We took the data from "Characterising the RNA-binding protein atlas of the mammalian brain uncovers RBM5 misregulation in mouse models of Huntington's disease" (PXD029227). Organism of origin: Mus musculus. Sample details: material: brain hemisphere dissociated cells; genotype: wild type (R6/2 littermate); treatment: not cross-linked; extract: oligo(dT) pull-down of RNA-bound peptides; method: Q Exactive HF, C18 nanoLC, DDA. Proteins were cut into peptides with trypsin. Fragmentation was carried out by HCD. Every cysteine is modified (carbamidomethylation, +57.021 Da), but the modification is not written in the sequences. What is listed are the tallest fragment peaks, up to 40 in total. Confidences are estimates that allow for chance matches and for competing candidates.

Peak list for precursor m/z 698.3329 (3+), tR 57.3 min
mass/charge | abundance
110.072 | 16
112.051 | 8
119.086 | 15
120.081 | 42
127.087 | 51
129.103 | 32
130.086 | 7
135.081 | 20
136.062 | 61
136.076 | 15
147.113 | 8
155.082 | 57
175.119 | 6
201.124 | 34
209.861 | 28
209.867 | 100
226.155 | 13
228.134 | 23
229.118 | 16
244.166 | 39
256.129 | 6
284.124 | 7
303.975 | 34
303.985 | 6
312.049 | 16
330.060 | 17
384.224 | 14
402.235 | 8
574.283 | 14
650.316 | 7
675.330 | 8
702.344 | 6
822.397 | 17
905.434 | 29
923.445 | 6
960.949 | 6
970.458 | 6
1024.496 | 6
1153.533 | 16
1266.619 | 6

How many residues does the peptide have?
20 amino acid residues.

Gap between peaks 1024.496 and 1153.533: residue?
Peak-to-peak difference 129.037; matches glutamate (E), residue mass 129.043.

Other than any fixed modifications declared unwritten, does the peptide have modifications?
No, none to report.

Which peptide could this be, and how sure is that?
GPEGFTTHLETTFTGDGTPK
Certainty: very strong
Next best: nothing close

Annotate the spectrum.
147.113 (y1); 244.166 (y2); 402.235 (y4); 574.283 (y6); 675.330 (y7); 822.397 (y8); 923.445 (y9); 1024.496 (y10); 1153.533 (y11); 1266.619 (y12); 702.344 (y13^2); 905.434 (y17^2); 155.082 (b2); 284.124 (b3); 129.103 (y1-18); 130.086 (y1-17); 226.155 (y2-18); 384.224 (y4-18); 960.949 (y18-18^2); 127.087 (a2); 256.129 (a3); 110.072 (H immonium); 120.081 (F immonium)

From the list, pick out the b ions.
b2 and b3.

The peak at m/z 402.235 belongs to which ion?
The m/z 402.235 peak is y4, meaning the last 4 residues (GTPK), charge 1+.

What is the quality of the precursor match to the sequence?
We calculate m/z 698.3322, so the error is +0.9 ppm.